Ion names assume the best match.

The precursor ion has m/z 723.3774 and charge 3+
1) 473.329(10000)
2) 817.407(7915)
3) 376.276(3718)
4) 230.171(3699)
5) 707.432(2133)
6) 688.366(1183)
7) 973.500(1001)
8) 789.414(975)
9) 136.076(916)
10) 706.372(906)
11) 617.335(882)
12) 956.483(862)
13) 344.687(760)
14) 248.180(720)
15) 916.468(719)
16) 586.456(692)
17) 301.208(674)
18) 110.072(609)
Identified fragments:
imm. Y: 136.076
tag ion: 230.171
b_1: 301.208
y_1: 376.276
y_2: 473.329
b_4: 617.335
b_5: 688.366
y_4: 707.432
a_6: 789.414
b_6: 817.407
b_7: 916.468
b_8: 973.500
Rank 1: (tmt)-AVC(cam)GAEVGC(cam)TNIAYPK(tmt)
Confidence: almost certain
Modifications: a TMT 6/10/11-plex tag on the N-terminus, carbamidomethylation on C3, carbamidomethylation on C9 and a TMT 6/10/11-plex tag on K16
Formula: C88[13C]8H156N22[15N]2O28S2
Backbone bonds with an ion: 9 of 15
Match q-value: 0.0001
Protein: Sodium/glucose cotransporter 1 (slc5a1, Q6NWE6)
Measured neutral mass: 2167.110 Da

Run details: The sample material stems from Danio rerio. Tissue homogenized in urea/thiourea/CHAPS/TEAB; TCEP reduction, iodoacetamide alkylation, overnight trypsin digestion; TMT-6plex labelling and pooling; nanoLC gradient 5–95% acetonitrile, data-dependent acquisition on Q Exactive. Experimental condition: material: liver; time: 21 days exposure. Digestion of the proteins employed trypsin. The spectra were recorded on Q Exactive.